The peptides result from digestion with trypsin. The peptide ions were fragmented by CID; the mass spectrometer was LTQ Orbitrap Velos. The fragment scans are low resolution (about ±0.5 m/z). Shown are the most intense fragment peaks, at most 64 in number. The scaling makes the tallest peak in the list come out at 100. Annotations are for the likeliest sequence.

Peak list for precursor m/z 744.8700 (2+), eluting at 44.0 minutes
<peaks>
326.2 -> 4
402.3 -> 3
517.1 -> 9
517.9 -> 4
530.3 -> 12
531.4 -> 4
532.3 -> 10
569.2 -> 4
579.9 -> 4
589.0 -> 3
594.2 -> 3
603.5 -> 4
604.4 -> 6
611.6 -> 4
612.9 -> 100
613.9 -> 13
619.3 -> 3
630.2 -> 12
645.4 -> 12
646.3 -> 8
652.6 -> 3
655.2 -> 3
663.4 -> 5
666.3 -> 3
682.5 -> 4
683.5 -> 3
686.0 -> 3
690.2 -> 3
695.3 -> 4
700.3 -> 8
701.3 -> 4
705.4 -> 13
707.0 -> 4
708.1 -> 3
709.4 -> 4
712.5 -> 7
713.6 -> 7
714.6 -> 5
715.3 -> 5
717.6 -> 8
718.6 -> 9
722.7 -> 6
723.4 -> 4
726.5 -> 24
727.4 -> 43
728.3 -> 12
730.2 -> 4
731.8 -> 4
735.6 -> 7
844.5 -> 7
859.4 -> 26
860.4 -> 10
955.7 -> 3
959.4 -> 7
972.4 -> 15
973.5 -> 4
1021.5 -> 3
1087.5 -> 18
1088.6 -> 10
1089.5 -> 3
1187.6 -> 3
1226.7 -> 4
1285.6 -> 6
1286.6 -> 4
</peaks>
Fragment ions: 402.3: b3, 517.1: b4, 517.9: b4 isotope, 530.3: y5, 531.4: y5 isotope, 612.9: y11^2, 630.2: b5, 645.4: y6, 726.5: y7-H2O, 727.4: b6-H2O or y7-NH3, 844.5: b7, 859.4: y8, 860.4: y8 isotope, 959.4: b8, 972.4: y9, 973.5: y9 isotope, 1087.5: y10, 1088.6: y10 isotope, 1285.6: b11, 1286.6: b11 isotope
Candidate sequences:
  YTHDIDVDLNVGK - near certain, 99%
Chemical formula: C65H101N17O23
Mass error: -0.1 ppm
Bonds covered: 7 of 12
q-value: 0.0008
Order not fixed by the main ion series: Y1-T2, D6-V7, L9-V11, G12-K13